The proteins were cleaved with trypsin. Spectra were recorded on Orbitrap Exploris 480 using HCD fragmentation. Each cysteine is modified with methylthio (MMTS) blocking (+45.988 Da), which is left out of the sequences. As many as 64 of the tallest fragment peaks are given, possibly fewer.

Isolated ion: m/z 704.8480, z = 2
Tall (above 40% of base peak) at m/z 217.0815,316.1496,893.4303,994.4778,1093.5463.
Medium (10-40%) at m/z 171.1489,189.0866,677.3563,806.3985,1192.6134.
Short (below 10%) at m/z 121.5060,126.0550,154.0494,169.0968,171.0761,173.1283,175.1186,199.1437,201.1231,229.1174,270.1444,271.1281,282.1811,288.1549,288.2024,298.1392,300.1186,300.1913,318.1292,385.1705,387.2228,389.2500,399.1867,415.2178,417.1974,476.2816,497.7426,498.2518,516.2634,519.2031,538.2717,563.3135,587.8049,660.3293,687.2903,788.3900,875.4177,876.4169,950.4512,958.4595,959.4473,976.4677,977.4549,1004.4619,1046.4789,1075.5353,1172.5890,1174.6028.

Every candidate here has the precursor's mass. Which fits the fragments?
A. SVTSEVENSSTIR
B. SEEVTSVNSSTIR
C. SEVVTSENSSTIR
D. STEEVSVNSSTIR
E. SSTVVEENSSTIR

SEVVTSENSSTIR, choice C.

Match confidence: 99%
Annotated peaks: int. VV-CO at 171.15, int. VT-CO at 173.13, y1 at 175.12, a2 at 189.09, int. VV at 199.14, int. VT at 201.12, b2 at 217.08, int. EV at 229.12, int. VVT-H2O at 282.18, a3 at 288.15, y2 at 288.20, b3-H2O at 298.14, int. TSE-H2O at 300.12, int. VVT at 300.19, b3 at 316.15, int. TSE at 318.13, a4 at 387.22, y3 at 389.25, b4 at 415.22, int. VTSE at 417.20, y4 at 476.28, y9 2+ at 497.74, b5-H2O at 498.25, b5 at 516.26, y10-H2O 2+ at 538.27, y5 at 563.31, y11-H2O 2+ at 587.80, y6-NH3 at 660.33, y6 at 677.36, y7-H2O at 788.39, y7 at 806.40, y8-H2O at 875.42, y8 at 893.43, y9-H2O at 976.47, y9-NH3 at 977.45, y9 at 994.48, y10-H2O at 1075.54, y10 at 1093.55, y11-H2O at 1174.60, y11 at 1192.61